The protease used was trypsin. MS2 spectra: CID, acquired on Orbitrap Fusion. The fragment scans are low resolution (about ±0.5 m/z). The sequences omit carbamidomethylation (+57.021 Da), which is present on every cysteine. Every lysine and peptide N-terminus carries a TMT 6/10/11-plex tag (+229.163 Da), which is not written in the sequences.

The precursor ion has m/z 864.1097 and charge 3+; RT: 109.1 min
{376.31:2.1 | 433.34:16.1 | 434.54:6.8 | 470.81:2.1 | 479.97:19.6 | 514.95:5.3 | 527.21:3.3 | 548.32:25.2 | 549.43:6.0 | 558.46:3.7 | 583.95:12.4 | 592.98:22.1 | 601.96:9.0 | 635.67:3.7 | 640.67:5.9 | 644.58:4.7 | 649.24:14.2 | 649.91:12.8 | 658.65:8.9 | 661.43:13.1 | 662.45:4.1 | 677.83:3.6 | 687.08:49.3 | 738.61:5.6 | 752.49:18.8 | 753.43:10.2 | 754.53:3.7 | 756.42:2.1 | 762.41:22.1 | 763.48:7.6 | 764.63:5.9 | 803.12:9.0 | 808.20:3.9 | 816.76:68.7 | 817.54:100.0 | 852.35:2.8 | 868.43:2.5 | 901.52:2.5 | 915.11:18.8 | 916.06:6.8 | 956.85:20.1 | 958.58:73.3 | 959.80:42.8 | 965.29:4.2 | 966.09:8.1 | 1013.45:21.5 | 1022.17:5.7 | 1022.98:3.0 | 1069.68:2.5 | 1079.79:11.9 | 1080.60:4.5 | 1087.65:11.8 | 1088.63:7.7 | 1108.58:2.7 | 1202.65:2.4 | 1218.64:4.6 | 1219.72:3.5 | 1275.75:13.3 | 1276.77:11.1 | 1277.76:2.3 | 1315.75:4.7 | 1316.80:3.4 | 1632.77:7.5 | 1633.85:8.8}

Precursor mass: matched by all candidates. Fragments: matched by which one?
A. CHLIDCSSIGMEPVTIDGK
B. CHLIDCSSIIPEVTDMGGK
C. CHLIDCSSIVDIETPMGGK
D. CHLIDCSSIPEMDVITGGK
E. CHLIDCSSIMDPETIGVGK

Choice A, CHLIDCSSIGMEPVTIDGK. Ion matches (b and y): 30 for A, 17 for B, 16 for C, 17 for D and 17 for E.

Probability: 0.99
What each peak is: 376.31 [y1+]; 433.34 [y2+]; 479.97 [y7++]; 514.95 [b6++]; 527.21 [b2+]; 548.32 [y3+]; 549.43 [y3+ M+1]; 558.46 [b7++]; 592.98 [b8-H2O++]; 601.96 [b8++]; 649.24 [b9-H2O++]; 658.65 [b9++]; 661.43 [y4+]; 662.45 [y4+ M+1]; 677.83 [b10-H2O++]; 687.08 [b10++]; 738.61 [y12++]; 752.49 [b11++]; 762.41 [y5+]; 763.48 [y5+ M+1]; 816.76 [b12++]; 868.43 [b5+]; 915.11 [b14++]; 958.58 [y7+]; 1013.45 [b16-H2O++ or b16-NH3++]; 1022.17 [b16++]; 1069.68 [y8-H2O+]; 1079.79 [b17++]; 1087.65 [y8+]; 1088.63 [y8+ M+1]; 1202.65 [b8+]; 1218.64 [y9+]; 1219.72 [y9+ M+1]; 1275.75 [y10+]; 1276.77 [y10+ M+1]; 1315.75 [b9+]; 1316.80 [b9+ M+1]; 1632.77 [b12+]; 1633.85 [b12+ M+1]